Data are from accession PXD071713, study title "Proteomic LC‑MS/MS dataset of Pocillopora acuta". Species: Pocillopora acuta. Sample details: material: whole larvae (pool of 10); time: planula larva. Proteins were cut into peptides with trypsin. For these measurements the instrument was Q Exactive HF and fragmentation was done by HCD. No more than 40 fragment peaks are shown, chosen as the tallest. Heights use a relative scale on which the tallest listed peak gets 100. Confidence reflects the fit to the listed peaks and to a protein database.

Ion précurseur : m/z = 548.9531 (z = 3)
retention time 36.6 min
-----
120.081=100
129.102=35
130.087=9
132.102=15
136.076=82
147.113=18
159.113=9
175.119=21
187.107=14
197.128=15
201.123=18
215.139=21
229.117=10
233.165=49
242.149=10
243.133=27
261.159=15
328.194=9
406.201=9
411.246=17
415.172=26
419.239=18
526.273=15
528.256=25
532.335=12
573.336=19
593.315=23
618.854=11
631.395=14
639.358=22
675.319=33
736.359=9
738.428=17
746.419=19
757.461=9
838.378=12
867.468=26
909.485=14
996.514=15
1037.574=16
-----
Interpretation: FLEAM[+15.9949]GLEVLDHVR
Probability correct: 0.99
Modifications: oxidation on M5
Chemical formula: C73H117N19O22S
Calculated mass: 1643.8341 Da
Share of listed intensity explained: 35%
Bonds covered: 8 of 13
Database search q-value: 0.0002
Fragment annotation: immonium F at 120.08, y1 at 175.12, a2 at 233.17, b2 at 261.16, y3 at 411.25, y4 at 526.27, y5 at 639.36, y6 at 738.43, y7 at 867.47, y9 at 1037.57